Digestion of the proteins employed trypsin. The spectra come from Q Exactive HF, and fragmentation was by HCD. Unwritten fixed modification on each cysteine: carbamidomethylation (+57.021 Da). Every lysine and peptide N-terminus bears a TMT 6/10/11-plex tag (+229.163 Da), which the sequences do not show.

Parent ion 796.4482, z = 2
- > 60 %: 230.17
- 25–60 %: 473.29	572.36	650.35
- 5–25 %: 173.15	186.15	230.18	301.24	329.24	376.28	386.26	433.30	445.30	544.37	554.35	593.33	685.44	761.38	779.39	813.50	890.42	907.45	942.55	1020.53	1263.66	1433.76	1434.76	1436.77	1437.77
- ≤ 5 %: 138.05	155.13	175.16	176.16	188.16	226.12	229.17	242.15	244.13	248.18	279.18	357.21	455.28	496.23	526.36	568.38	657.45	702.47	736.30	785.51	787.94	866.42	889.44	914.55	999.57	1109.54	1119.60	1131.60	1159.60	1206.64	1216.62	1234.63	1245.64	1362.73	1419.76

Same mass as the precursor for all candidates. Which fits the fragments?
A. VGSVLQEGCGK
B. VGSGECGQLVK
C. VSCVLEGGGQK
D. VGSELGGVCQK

VGSVLQEGCGK, candidate A. Ion matches (b and y): 20 for A, 8 for B, 4 for C and 8 for D.

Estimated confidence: confident, 99%
What each peak is:
y1	376.28
y2	433.30
y3	593.33
y4	650.35
y5	779.39
y6	907.45
y7	1020.53
y8	1119.60
y9	1206.64
y10	1263.66
b1	329.24
b2	386.26
b3	473.29
b4	572.36
b5	685.44
b6	813.50
b7	942.55
b8	999.57
b9	1159.60
b10	1216.62
y5-18	761.38
y6-18	889.44
y6-17	890.42
y10-18	1245.64
b3-18	455.28
b4-18	554.35
a1	301.24
a3	445.30
a4	544.37
a5	657.45
a6	785.51
a7	914.55
a9	1131.60
precursor-17^2+	787.94
internal-GSV-18	226.12
internal-LQ	242.15
internal-GSV	244.13
internal-GSVL	357.21
intact tag	230.17